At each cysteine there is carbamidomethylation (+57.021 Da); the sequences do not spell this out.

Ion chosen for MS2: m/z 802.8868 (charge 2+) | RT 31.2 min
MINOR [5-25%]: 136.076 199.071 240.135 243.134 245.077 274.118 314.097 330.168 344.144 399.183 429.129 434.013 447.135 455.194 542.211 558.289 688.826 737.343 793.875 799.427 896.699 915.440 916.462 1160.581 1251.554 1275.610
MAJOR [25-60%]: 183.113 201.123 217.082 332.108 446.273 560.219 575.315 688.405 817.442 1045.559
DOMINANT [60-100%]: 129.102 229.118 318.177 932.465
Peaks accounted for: {"446.273": "y4", "575.315": "y5 +E", "688.405": "y6 +I", "817.442": "y7 +E", "932.465": "y8 +D", "1045.559": "y9 +L", "1160.581": "y10 +D", "1275.610": "y11 +D", "688.826": "y12^2 +T", "229.118": "b2 +LD", "330.168": "b3 +T", "560.219": "b5 +DD", "558.289": "y5-17", "799.427": "y7-18", "915.440": "y8-17", "737.343": "y13-18^2", "542.211": "b5-18", "201.123": "a2", "793.875": "precursor-18^2", "199.071": "int DT-18", "217.082": "int DT", "243.134": "int EI", "245.077": "int DE"}
Sequences that fit:
* LDTDDLDEIEKIAN(+0.98) - 90%
Modifications: deamidation on N14
Molecular formula: C67H109N15O30
Monoisotopic mass: 1603.7465 Da
Error: +7.8 ppm
Share of listed intensity explained: 62%
Neutral mass: 1603.759 Da

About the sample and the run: Species sampled: Homo sapiens. Fragmentation type: HCD.